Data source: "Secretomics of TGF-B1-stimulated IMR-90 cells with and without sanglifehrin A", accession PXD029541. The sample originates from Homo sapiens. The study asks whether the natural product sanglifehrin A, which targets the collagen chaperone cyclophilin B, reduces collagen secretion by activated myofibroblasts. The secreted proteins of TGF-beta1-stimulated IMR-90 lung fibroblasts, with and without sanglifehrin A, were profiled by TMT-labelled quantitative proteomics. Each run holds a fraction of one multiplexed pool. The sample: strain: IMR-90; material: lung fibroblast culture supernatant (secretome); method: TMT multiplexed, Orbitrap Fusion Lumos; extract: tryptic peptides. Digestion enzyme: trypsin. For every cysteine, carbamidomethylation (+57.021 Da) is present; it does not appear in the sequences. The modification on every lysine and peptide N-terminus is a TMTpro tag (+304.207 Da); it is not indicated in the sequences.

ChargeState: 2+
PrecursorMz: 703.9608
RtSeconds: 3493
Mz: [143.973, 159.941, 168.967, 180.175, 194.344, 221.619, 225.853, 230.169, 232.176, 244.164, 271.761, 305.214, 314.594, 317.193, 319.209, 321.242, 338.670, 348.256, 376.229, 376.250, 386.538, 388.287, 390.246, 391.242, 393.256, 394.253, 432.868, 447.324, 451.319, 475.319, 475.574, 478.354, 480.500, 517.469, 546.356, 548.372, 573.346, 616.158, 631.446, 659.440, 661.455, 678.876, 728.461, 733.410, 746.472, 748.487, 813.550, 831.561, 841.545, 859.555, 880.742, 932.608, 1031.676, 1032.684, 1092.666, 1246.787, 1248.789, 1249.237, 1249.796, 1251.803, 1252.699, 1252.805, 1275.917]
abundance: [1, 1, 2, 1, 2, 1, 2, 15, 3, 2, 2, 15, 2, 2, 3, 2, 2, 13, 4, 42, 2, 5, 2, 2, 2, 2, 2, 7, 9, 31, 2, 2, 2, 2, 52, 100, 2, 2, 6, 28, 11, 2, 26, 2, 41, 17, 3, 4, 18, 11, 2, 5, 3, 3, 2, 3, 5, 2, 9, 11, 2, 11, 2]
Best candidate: AVAISLPK (99%)
PTMs: only the fixed ones; Chemical formula: C53[13C]14H117N11[15N]4O16; Monoisotopic mass: 1405.9154 Da; Precursor error: -5.9 ppm; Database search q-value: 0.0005; Measured neutral mass: 1405.907 Da; Order not fixed by the main ion series: none
What each peak is: tag ion at 305.214, a1 at 348.256, b1 at 376.250, a2 at 447.324, y1 at 451.319, b2 at 475.319, b3 at 546.356, y2 at 548.372, a4 at 631.446, b4 at 659.440, y3 at 661.455, b5-H2O at 728.461, b5 at 746.472, y4 at 748.487, a6 at 831.561, b6-H2O at 841.545, b6 at 859.555, y6 at 932.608, y7 at 1031.676, y7+i at 1032.684